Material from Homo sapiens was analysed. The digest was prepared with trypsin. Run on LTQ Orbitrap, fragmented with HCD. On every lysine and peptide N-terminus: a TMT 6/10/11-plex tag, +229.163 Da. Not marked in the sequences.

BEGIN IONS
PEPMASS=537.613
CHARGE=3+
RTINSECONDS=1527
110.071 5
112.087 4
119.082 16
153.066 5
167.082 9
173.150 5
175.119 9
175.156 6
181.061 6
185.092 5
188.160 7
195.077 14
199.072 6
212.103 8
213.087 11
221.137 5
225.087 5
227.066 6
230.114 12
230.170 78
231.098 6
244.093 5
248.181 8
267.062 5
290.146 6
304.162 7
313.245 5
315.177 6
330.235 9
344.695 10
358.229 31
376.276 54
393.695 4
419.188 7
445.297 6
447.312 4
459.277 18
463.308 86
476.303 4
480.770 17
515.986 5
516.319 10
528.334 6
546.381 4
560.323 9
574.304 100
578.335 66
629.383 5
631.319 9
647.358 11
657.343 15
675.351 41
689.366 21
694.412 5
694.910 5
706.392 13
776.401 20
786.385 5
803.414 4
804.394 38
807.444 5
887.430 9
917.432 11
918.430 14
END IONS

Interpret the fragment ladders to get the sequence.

The 3+ precursor ion, m/z 537.613, has neutral mass 1609.817 Da.

y ladder from the C-terminus, baseline water + proton = 19.018:
y1 376.276: +357.258 = K(+229.16)
y2 463.308: +87.032 = S
y3 578.335: +115.027 = D
y4 706.392: +128.057 = Q
y5 807.444: +101.052 = T
The whole peptide (MH+) lies 803.38 above the last y ion, matching a gap (residues unknown)

b ions: N-terminus first, starting mass one proton (1.007):
b1 358.229: +357.222 = Q with the terminal +229.16
b2 459.277: +101.048 = T
b3 574.304: +115.027 = D
b4 675.351: +101.047 = T
b5 804.394: +129.043 = E

matched_peptide = QTDTETQDSK; calculated_mass = 1609.820 Da.

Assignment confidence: 0.99
Identified fragments:
mz,ion
212.103,internal TQ-H2O
213.087,internal TE-H2O
230.114,internal TQ
230.170,tag ion
231.098,internal TE
244.093,internal QD
330.235,a1
344.695,y4-H2O++
358.229,b1
376.276,y1
445.297,y2-H2O
459.277,b2
463.308,y2
560.323,y3-H2O
574.304,b3
578.335,y3
647.358,a4
657.343,b4-H2O
675.351,b4
689.366,y4-NH3
706.392,y4
776.401,a5
786.385,b5-H2O
804.394,b5
807.444,y5
887.430,b6-H2O